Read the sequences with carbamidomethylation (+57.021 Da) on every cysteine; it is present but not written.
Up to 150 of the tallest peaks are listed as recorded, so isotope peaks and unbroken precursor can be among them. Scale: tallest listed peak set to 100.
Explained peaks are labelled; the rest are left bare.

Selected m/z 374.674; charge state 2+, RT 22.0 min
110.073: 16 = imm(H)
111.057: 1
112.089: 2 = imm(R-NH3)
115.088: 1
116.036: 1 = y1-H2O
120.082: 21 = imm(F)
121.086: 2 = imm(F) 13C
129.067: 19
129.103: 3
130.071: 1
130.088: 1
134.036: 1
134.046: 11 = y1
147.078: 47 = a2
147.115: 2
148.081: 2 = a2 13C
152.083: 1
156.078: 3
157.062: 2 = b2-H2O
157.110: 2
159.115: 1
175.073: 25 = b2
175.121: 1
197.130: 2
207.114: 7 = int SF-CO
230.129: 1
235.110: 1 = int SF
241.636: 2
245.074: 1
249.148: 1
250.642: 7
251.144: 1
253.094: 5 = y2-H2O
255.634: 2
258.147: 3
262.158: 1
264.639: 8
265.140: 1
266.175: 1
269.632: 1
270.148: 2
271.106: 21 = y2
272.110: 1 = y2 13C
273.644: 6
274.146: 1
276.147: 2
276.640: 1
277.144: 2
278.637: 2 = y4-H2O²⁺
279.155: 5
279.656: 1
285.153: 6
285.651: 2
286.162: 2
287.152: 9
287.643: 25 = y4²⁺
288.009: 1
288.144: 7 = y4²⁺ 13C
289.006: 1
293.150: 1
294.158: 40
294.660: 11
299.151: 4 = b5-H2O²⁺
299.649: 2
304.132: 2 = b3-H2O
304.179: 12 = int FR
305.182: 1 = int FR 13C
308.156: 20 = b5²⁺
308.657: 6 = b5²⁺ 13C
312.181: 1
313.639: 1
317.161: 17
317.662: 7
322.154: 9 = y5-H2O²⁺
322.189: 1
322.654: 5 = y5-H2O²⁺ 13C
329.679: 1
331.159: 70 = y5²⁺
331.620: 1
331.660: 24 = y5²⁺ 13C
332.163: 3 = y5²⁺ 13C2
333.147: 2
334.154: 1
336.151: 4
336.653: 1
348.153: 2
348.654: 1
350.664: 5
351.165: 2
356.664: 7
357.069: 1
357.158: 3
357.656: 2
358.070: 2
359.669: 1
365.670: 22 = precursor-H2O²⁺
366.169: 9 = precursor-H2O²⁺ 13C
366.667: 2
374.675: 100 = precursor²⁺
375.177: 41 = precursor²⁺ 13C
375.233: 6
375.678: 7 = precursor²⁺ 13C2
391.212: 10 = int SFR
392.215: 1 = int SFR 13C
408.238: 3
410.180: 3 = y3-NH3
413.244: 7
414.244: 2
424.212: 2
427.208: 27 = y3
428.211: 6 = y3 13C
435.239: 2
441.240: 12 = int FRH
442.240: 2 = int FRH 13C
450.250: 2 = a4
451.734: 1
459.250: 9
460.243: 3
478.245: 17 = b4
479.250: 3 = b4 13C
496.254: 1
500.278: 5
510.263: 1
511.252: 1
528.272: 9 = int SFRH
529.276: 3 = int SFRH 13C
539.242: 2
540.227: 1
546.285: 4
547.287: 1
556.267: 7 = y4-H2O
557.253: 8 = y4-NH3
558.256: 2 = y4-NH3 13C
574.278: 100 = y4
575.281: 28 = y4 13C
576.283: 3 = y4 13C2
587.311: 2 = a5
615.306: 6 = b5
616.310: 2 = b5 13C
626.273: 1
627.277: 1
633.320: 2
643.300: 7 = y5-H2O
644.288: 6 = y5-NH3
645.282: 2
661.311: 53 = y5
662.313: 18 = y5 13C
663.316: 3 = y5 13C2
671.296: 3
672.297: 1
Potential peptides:
  SSFRHD - 98%
Modified residues: none | Elemental formula: C31H45N11O11 | Calculated monoisotopic mass: 747.3300 Da | Explained intensity: 76% | Backbone bonds with an ion: 5 of 5 | Measured neutral mass: 747.333 Da | Residues whose order the peaks leave open: none

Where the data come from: Species: Homo sapiens. Method used for fragmentation: HCD.